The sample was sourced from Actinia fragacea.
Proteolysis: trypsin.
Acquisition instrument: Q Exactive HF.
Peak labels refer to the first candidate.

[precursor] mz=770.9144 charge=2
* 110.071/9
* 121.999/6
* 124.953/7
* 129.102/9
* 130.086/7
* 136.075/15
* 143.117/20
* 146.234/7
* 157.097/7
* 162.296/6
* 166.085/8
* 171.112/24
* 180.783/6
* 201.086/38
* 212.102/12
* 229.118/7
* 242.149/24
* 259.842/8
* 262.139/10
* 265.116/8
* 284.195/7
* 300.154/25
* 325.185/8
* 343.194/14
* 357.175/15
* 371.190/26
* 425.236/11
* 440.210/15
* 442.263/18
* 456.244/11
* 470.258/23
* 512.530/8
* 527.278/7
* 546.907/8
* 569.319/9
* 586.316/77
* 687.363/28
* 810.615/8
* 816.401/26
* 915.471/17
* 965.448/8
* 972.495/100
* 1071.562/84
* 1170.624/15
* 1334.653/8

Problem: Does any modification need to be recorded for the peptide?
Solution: Modifications to report: none.

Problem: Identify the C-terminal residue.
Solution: K, lysine.

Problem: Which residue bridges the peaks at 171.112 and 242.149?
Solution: The step is 71.037; alanine (A) has residue mass 71.037 and matches it.

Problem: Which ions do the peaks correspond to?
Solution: 262.139 = y_2 +DK, 586.316 = y_5 +PNI, 687.363 = y_6 +T, 816.401 = y_7 +E, 915.471 = y_8 +V, 972.495 = y_9 +G, 1071.562 = y_10 +V, 1170.624 = y_11 +V, 171.112 = b_2 +GI, 242.149 = b_3 +A, 371.190 = b_4 +E, 470.258 = b_5 +V, 129.102 = y_1-H2O, 130.086 = y_1-NH3, 527.278 = y_10-H2O^2, 143.117 = a_2, 343.194 = a_4, 442.263 = a_5, 157.097 = internal-VG, 201.086 = internal-AE, 212.102 = internal-PN, 229.118 = internal-EV, 300.154 = internal-AEV, 325.185 = internal-PNI, 440.210 = internal-PNID

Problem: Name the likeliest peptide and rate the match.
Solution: GIAEVVGVETPNIDK
Posterior probability: 99%

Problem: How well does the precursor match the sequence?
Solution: The error is -0.1 ppm, given a calculated m/z of 770.9145.

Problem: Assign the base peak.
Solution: The peak at m/z 972.495 is assigned to y_9, which represents the last 9 residues (GVETPNIDK), charge 1+.

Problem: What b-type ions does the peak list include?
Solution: b2, b3, b4 and b5.